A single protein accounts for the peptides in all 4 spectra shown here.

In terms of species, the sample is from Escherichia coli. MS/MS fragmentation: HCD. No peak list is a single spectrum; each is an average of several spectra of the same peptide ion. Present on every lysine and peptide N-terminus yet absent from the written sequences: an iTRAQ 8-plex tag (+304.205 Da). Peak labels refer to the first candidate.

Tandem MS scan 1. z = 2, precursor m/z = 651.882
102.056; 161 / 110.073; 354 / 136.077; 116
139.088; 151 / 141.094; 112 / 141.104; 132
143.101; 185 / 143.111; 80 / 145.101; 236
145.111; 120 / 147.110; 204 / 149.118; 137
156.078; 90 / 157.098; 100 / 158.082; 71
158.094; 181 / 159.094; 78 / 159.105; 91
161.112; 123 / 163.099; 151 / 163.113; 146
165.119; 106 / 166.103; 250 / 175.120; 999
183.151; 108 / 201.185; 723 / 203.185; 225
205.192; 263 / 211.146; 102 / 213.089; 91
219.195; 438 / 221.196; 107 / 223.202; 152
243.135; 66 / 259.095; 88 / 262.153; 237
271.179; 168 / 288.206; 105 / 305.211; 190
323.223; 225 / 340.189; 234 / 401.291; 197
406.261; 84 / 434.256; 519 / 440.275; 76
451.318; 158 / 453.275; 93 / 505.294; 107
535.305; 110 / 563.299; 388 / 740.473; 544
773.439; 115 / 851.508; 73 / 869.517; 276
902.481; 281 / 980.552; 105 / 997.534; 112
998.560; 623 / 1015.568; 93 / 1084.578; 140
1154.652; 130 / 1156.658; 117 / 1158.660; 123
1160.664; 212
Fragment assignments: 175.120 = y1; 740.473 = y6; 434.256 = b1; 563.299 = b2; 902.481 = b5; 869.517 = y7; 340.189 = internal EPL; 401.291 = y3; 305.211 = tag ion; 158.094 = y1-NH3; 271.179 = y2-NH3; 102.056 = immonium E; 773.439 = b4; 535.305 = a2; 288.206 = y2; 453.275 = internal PLEI; 1015.568 = b6; 406.261 = a1; 851.508 = y7-H2O
Peptide candidates:
* EEPLEILR, confident

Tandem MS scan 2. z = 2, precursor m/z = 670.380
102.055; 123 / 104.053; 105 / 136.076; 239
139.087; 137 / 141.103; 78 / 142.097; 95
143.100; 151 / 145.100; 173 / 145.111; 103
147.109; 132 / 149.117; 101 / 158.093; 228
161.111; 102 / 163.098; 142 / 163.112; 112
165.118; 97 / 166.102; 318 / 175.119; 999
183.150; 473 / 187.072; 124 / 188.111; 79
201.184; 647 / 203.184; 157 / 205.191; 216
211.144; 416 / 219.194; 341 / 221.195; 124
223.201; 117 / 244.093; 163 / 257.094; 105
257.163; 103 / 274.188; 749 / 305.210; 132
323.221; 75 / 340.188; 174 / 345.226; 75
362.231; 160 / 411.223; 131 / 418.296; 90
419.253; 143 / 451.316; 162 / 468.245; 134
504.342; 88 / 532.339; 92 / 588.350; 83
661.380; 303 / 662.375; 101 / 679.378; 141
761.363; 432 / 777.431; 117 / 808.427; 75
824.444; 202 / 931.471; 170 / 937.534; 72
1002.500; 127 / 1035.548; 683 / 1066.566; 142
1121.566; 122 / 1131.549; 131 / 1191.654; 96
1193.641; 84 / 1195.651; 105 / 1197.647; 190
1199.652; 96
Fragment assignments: 175.119 = y1; 274.188 = y2; 661.380 = b4; 136.076 = immonium Y; 158.093 = y1-NH3; 824.444 = b5; 340.188 = y5++; 362.231 = b1; 419.253 = b2; 1066.566 = b7; 679.378 = y5; 305.210 = tag ion; 102.055 = immonium E; 257.163 = y2-NH3; 662.375 = b4 M+1; 532.339 = b3; 504.342 = a3; 808.427 = y6; 937.534 = b6
Peptide candidates:
* GGIEYIEVR, confident

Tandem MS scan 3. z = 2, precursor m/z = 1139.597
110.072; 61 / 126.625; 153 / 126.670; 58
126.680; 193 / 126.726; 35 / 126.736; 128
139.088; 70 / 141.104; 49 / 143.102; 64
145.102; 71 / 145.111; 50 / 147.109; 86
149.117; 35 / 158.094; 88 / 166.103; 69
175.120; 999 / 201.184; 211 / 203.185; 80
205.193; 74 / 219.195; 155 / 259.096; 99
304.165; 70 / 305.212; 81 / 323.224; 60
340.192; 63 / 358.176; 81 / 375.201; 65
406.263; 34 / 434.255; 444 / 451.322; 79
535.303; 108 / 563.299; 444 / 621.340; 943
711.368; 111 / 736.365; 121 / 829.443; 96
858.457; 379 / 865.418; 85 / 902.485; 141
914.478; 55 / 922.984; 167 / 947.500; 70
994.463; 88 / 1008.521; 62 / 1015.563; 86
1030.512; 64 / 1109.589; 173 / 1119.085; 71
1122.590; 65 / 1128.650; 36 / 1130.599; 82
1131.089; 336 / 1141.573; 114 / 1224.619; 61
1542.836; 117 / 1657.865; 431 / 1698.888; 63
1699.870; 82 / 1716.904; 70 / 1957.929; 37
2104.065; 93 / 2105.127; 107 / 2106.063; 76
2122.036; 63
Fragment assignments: 175.120 = y1; 621.340 = y5; 434.255 = b1; 563.299 = b2; 1657.865 = b11; 858.457 = y14++; 1131.089 = parent-NH3++; 922.984 = y15++; 902.485 = b5; 736.365 = y6; 1542.836 = b10; 535.303 = a2; 259.096 = internal EE; 829.443 = b11++; 2104.065 = b15; 158.094 = y1-NH3; 994.463 = y8; 1015.563 = b6; 865.418 = y7; 1130.599 = parent-H2O++; 1699.870 = y14-NH3 M+1; 358.176 = y3-NH3; 305.212 = tag ion; 304.165 = y2; 375.201 = y3; 340.192 = internal EPL; 1698.888 = y14-NH3; 914.478 = y15-NH3++; 1128.650 = b7; 406.263 = a1
Peptide candidates:
* EEPLEILREEDFVAER, confident

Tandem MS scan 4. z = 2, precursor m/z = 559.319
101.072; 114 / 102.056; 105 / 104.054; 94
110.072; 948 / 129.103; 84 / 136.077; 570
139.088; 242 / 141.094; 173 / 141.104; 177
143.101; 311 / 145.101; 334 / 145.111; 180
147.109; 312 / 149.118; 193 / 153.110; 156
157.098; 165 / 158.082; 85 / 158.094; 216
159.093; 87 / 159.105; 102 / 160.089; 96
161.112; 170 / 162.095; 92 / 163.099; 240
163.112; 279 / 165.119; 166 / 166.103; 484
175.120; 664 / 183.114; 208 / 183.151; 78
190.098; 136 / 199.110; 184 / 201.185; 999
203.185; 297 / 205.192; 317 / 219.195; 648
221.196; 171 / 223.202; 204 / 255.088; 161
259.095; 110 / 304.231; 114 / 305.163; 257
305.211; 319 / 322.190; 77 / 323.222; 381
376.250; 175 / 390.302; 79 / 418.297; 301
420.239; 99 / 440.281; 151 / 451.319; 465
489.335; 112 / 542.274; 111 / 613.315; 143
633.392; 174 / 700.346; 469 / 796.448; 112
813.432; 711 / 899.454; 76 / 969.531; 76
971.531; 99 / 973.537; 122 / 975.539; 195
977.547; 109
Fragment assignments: 175.120 = y1; 136.077 = immonium Y; 700.346 = y6; 305.211 = tag ion; 418.297 = b1; 305.163 = y2-NH3; 158.094 = y1-NH3; 633.392 = b4; 613.315 = y5; 796.448 = b5; 542.274 = y4; 390.302 = a1; 322.190 = y2
Peptide candidates:
* ISAGYFR, confident

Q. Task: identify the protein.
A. Glutamate--cysteine ligase (gshA, P0A6W9).

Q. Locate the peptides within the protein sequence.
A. ISAGYFR (176-182), GGIEYIEVR (322-330), EEPLEILR (477-484), EEPLEILREEDFVAER (477-492).

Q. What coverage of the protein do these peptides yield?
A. 6% (32 of 518 residues).